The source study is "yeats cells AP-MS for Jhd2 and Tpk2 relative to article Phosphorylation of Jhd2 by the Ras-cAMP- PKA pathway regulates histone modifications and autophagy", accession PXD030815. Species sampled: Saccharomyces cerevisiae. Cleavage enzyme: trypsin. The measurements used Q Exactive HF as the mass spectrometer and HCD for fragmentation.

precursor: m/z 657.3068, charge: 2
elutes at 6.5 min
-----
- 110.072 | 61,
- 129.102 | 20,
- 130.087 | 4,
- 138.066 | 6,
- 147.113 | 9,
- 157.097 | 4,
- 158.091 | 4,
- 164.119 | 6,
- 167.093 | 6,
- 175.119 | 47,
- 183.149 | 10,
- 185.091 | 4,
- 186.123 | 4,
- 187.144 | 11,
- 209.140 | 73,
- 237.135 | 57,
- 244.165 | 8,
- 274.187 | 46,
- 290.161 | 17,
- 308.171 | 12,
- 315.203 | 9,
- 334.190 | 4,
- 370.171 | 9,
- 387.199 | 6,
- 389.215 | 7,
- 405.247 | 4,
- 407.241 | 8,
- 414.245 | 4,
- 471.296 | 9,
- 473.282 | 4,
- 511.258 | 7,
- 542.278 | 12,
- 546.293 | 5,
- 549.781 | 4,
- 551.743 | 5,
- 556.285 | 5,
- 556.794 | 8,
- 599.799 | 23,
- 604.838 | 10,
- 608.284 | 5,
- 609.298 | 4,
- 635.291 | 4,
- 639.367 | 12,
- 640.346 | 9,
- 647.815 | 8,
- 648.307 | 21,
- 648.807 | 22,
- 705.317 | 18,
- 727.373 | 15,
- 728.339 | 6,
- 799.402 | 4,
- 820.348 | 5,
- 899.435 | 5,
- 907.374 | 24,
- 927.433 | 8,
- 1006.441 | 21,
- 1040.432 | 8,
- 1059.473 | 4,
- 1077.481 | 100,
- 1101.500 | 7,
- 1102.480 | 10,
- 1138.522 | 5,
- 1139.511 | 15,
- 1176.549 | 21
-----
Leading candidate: HVAVSDSNDDVR
ID confidence: confident
Molecular formula: C52H84N18O22 | Explained intensity: 65% | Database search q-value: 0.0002 | Species: Saccharomyces cerevisiae | Termini: one end was not made by the enzyme | Order not shown by the fragments: S7-D9
Peak annotations: 1077.481 [y10], 209.140 [a2], 110.072 [imm(H)], 237.135 [b2], 175.119 [y1], 274.187 [y2], 907.374 [y8], 648.807 [precursor-H2O^2+i], 1006.441 [y9], 648.307 [precursor-H2O^2], 1176.549 [y11], 705.317 [y6], 290.161 [b3-H2O], 1139.511 [b11], 308.171 [b3], 1040.432 [b10], 407.241 [b4], 389.215 [y3], 820.348 [y7], 1059.473 [y10-H2O], 609.298 [b6], 158.091 [y1-NH3]